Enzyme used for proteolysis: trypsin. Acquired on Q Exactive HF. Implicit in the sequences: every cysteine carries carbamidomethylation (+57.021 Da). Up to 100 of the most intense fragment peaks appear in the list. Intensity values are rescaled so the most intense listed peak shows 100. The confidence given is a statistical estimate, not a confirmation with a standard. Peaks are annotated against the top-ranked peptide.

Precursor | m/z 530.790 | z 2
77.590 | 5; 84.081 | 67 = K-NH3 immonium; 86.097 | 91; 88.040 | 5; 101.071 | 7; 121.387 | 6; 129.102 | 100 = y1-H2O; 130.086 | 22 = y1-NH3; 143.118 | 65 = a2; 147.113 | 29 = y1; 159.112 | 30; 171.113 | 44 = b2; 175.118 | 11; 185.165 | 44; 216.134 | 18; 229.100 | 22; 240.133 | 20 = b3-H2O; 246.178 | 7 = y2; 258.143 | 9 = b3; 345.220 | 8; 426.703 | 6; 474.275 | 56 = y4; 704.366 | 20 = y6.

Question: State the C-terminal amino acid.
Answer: Residue: lysine (K).

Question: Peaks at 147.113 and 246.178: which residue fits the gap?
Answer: A difference of 99.065 is observed; it matches valine (V), residue mass 99.068.

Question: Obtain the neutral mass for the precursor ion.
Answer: The m/z less the proton mass (1.00728), all multiplied by 2, is 1059.565 Da.

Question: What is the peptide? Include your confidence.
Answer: VASVTEPMVK
Est. probability: 0.99

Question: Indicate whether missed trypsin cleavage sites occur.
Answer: Zero missed sites.